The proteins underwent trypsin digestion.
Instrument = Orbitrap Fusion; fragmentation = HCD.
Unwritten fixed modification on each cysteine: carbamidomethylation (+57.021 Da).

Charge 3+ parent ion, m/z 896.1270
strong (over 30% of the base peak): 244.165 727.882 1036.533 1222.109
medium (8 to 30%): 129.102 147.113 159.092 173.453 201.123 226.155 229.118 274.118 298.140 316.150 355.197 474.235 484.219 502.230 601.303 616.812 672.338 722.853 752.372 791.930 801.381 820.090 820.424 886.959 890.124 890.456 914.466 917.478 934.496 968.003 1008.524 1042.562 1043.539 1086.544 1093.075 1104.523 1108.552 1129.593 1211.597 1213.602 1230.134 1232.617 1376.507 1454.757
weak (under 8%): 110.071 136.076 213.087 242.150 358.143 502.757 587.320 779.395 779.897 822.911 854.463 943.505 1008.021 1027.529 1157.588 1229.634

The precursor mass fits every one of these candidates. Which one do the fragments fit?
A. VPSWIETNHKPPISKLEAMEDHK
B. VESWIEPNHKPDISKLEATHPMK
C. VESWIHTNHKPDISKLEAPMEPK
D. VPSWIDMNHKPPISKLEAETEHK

Answer: C

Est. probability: 99%
Ions assigned: 110.07: imm. H, 129.10: y1-H2O, 147.11: y1, 159.09: imm. W, 201.12: a2, 213.09: int(PD), 226.16: y2-H2O, 229.12: b2, 244.17: y2, 274.12: int(SW), 298.14: b3-H2O, 316.15: b3, 355.20: y3-H2O, 358.14: int(PME), 474.24: a4, 484.22: b4-H2O, 502.23: b4, 601.30: y5, 616.81: b10++, 672.34: y6, 722.85: b12++, 727.88: y13++, 752.37: b6, 779.40: b13++, 779.90: b13++ 13C, 791.93: y14++, 801.38: y7, 820.09: y21+++, 820.42: y21+++ 13C, 822.91: b14++, 886.96: b15++, 890.12: precursor-H2O+++, 890.46: precursor-NH3+++, 914.47: y8, 917.48: y16++, 934.50: b16-H2O++, 943.51: b16++, 968.00: y17++, 1008.02: b17++, 1008.52: b17++ 13C, 1027.53: y18-H2O++, 1036.53: y18++, 1042.56: y9, 1043.54: b18++, 1093.08: y19++, 1104.52: b9, 1129.59: y10, 1157.59: b20++, 1213.60: b21-NH3++, 1222.11: b21++, 1229.63: y21++, 1230.13: y21++ 13C, 1232.62: b10, 1454.76: y13